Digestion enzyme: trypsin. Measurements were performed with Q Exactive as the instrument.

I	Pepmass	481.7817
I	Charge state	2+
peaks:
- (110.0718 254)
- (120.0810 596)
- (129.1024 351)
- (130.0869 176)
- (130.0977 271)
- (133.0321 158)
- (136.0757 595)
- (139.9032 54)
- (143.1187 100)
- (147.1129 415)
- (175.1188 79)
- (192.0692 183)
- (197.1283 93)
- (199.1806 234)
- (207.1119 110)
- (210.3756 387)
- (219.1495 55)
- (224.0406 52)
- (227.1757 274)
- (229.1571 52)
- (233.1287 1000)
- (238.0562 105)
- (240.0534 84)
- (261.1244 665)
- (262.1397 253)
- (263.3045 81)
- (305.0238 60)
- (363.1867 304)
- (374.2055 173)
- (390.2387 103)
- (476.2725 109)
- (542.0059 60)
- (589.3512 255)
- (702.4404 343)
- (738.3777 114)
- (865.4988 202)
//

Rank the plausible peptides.
PYILITDK
Probability correct: 99%

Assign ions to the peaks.
129.1024: y1-H2O
130.0869: y1-NH3
136.0757: imm(Y)
147.1129: y1
199.1806: IL-CO internal
227.1757: IL internal
233.1287: a2
261.1244: b2
262.1397: y2
363.1867: y3
374.2055: b3
390.2387: YIL internal
476.2725: y4
589.3512: y5
702.4404: y6
865.4988: y7

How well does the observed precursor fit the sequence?
Calc. m/z 481.7815, error +0.4 ppm.